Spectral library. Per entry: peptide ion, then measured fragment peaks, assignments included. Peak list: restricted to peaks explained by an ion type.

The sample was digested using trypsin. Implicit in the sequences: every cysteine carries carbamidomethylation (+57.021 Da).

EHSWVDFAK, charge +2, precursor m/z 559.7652
120.086|100.00 (immonium F)
267.114|99.26 (b2)
130.091|77.29 (y1-17)
249.104|69.45 (b2-18)
147.117|53.44 (y1)
365.228|38.30 (y3)
852.451|34.65 (y7)
354.151|23.17 (b3)
579.330|22.91 (y5)
Reliability: 0.99

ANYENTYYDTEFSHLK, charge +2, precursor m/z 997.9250
349.148|100.00 (b3)
861.424|73.33 (y7)
260.197|57.04 (y2)
397.262|51.16 (y3)
976.448|45.14 (y8)
169.063|40.75 (b2-17)
1302.576|40.75 (y10)
1403.620|40.75 (y11)
1499.631|32.74 (y12-18)
760.376|32.59 (y6)
1139.482|32.59 (y9)
631.355|26.63 (y5)
989.399|24.59 (p-17^2)
Reliability: 0.99

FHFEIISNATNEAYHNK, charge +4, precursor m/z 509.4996
285.139|100.00 (b2)
561.240|60.01 (b4)
432.203|57.62 (b3)
257.144|25.76 (a2)
398.212|22.42 (y3)
252.113|19.25 (internal HN)
561.275|16.93 (y4)
261.159|15.21 (y2)
674.337|15.12 (b5)
301.133|15.09 (internal YH)
875.389|14.82 (y7)
414.173|11.49 (internal HFE)
396.164|11.09 (internal HFE-18)
632.319|9.74 (y5)
277.123|9.36 (internal FE)
527.254|6.95 (internal HFEI)
976.438|6.77 (y8)
414.189|6.52 (b3-18)
381.188|6.46 (y6^2)
273.121|5.91 (internal SNA)
273.134|5.79 (internal YH-28)
244.095|5.45 (internal NE)
761.370|5.43 (y6)
372.167|5.17 (y6-18^2)
216.102|4.81 (internal TN)
646.343|4.57 (a5)
486.207|4.08 (internal AYHN)
1047.464|3.95 (y9)
858.368|3.81 (y7-17)
Reliability: 0.99

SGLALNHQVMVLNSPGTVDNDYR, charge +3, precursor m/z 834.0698
338.183|100.00 (y2)
1036.484|41.02 (y9)
567.264|32.35 (y4)
920.497|30.52 (b9)
682.257|28.71 (y5)
258.145|24.73 (b3)
902.478|23.73 (b9-18)
1123.503|23.73 (y10)
252.114|16.94 (internal NH)
321.158|16.94 (y2-17)
693.373|16.94 (b7)
821.442|16.94 (b8)
892.498|16.94 (a9)
444.169|14.53 (internal VDND)
939.419|13.68 (y8)
1237.524|13.62 (y11)
493.260|13.56 (internal LNHQ)
903.499|13.56 (b9-17)
1051.557|13.56 (b10)
1150.617|11.11 (b11)
804.402|10.23 (b8-17)
365.199|10.17 (internal LNH)
496.240|10.17 (internal HQVM)
675.333|10.17 (b7-18)
781.348|10.17 (y6)
882.390|10.17 (y7)
1350.594|6.78 (y12)
Reliability: 0.99